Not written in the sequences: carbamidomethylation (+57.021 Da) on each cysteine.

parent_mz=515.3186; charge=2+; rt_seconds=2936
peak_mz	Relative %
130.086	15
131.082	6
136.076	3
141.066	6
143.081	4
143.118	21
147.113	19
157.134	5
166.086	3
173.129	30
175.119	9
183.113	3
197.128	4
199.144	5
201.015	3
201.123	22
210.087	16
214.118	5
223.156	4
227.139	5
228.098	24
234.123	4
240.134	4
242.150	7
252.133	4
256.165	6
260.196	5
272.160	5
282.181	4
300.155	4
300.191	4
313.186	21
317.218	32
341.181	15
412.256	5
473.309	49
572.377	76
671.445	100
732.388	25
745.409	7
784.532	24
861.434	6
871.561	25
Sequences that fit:
1. GTSLVVK(fo)GLK (confidence 0.90)
Modified residues: formylation on K7
Elemental formula: C46H84N12O14
Mass error: -0.3 ppm
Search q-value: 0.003
Taxon: Mus musculus
Stretches of unproven order: G1-T2
Assignments:
mz,ion
130.086,y1-NH3
131.082,a2
141.066,b2-H2O
147.113,y1
173.129,internal SL-CO
183.113,internal SL-H2O
199.144,internal VV
201.123,internal SL
214.118,internal K(fo)G
228.098,b3-H2O
256.165,internal VK(fo)
260.196,y2
300.191,y3-NH3
313.186,internal VK(fo)G
317.218,y3
341.181,b4-H2O
412.256,internal VVK(fo)G
473.309,y4
572.377,y5
671.445,y6
784.532,y7
871.561,y8

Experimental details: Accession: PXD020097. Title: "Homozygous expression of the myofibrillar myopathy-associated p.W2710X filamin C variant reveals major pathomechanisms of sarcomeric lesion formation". Derived from Mus musculus. Laser microdissection of type I and II soleus fiber sarcoplasm; formic acid lysis, reduction/alkylation, tryptic digestion; ~200 ng peptides on UltiMate 3000 nano LC coupled to Q Exactive, label-free DDA; Mascot search, spectral counting. The sample: material: soleus muscle fiber sarcoplasm, laser-microdissected; extract: tryptic digest. Proteins were proteolysed with trypsin. Source instrument: Q Exactive.